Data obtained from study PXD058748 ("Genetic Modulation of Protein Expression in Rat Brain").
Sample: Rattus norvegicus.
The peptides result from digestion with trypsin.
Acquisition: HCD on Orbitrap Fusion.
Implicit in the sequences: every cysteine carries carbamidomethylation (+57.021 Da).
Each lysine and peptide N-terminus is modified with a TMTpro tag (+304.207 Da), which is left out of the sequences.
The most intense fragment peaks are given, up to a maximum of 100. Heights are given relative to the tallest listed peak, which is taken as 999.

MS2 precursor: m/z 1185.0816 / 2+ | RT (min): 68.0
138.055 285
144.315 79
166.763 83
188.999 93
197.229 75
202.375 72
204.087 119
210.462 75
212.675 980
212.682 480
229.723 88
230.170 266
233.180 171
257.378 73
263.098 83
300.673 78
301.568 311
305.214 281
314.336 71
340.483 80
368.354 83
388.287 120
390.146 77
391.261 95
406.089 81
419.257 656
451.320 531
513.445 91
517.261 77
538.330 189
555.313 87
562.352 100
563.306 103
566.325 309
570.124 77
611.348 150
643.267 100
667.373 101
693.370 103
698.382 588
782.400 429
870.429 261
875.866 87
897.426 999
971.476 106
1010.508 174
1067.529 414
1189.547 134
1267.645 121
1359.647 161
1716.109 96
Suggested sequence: NFTDDLGLSMTGDSCK, probability 0.99
Formula: C87[13C]14H163N21[15N]4O35S2
Theoretical neutral mass: 2368.1536 Da
Precursor mass error: -2.1 ppm
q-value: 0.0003
Source protein: TP53-binding protein 1 (Tp53bp1, F1M842)
Measured neutral mass: 2368.149 Da
Order not fixed by the main ion series: G12-D13
Fragment annotation: 897.426 = b5 | 419.257 = b1 | 698.382 = y3 | 451.320 = y1 | 782.400 = b4 | 1067.529 = b7 | 566.325 = b2 | 305.214 = tag ion | 870.429 = y5 | 538.330 = a2 | 1010.508 = b6 | 1359.647 = y10 | 611.348 = y2 | 1189.547 = y8 | 1267.645 = b9 | 971.476 = y6 | 667.373 = b3 | 391.261 = a1